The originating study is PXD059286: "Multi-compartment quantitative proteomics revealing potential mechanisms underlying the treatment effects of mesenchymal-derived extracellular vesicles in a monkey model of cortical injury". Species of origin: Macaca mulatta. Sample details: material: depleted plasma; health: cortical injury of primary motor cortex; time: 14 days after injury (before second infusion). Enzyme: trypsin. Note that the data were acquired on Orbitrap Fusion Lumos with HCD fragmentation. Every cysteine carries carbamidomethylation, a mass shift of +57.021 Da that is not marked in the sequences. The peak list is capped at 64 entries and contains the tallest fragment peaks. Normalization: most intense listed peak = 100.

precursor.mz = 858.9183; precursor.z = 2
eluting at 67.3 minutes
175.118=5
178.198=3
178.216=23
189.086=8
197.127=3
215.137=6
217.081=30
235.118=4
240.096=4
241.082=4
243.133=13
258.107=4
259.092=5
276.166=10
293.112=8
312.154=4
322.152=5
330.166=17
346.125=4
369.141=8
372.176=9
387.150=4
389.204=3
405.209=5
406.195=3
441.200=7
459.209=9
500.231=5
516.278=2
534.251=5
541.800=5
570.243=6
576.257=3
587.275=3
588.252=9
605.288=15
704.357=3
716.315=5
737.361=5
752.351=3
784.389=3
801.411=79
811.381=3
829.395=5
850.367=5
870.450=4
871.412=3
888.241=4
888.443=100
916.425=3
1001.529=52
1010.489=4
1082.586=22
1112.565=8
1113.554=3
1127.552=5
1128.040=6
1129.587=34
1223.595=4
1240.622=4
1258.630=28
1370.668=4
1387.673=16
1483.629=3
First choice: SELEEQLSPVAEETR, firm, 99%
Chemical formula: C71H117N19O30 | Monoisotopic mass: 1715.8214 Da | Precursor error: +0.4 ppm | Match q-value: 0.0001 | Taxon: Macaca mulatta | Precursor neutral mass: 1715.822 Da | Stretches of unproven order: S1-E2
Assignments: y1 (175.118), y2 (276.166), y3 (405.209), y4 (534.251), y5 (605.288), y6 (704.357), y7 (801.411), y8 (888.443), y9 (1001.529), y10 (1129.587), y11 (1258.630), y12 (1387.673), b2 (217.081), b3 (330.166), b4 (459.209), b5 (588.252), b6 (716.315), b7 (829.395), b8 (916.425), y5-H2O (587.275), y7-NH3 (784.389), y8-NH3 (871.412), y11-H2O (1240.622), b3-H2O (312.154), b4-H2O (441.200), b5-H2O (570.243), b7-H2O (811.381), a2 (189.086), int PV (197.127), int EL-CO (215.137), int EQ-H2O (240.096), int EE-H2O (241.082), int EL (243.133), int EQ (258.107), int EE (259.092), int EEQ-H2O (369.141), int ELE (372.176), int EEQ (387.150)